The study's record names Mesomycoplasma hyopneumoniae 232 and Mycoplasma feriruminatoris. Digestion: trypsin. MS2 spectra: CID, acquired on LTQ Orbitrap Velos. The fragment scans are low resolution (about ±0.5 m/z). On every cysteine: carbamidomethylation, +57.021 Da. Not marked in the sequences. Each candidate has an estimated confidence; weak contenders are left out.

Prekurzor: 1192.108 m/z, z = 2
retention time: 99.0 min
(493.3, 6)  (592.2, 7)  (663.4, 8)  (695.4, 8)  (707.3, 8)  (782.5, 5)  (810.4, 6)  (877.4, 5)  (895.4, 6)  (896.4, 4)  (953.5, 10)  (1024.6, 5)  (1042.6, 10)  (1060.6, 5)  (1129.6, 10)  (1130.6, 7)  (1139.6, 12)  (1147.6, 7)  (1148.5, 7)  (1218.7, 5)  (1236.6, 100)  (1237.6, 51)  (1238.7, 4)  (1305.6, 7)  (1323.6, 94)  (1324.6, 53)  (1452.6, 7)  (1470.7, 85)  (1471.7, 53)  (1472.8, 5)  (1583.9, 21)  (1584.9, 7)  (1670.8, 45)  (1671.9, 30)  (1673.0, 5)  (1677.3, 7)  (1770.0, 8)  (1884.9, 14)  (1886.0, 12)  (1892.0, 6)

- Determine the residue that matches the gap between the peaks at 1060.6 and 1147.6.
  A residue mass of 87.0, that of serine (S), matches the observed gap of 87.0.

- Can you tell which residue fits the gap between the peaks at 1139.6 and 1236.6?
  The gap is 97.0, which matches proline (P), residue mass 97.1.

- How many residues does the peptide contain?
  Its length is 23 residues.

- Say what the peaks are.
    493.3 y5
  592.2 y6
  707.3 y7
  953.5 y9
  1139.6 y11
  1236.6 y12
  1323.6 y13
  1470.7 y14
  1583.9 y15
  1670.8 y16
  1770.0 y17
  1884.9 y18
  1060.6 b10
  1147.6 b11
  1218.7 y12-H2O
  1305.6 y13-H2O
  1452.6 y14-H2O
  695.4 b7-H2O
  782.5 b8-H2O
  895.4 b9-H2O
  1042.6 b10-H2O
  1129.6 b11-H2O
  1237.6 y12 iso1
  1324.6 y13 iso1
  1471.7 y14 iso1
  1584.9 y15 iso1
  1671.9 y16 iso1
  1886.0 y18 iso1

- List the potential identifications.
  LGQTVDVSIFSPGEFVDVTGTSK
Reliability: 99%
Not ruled out: none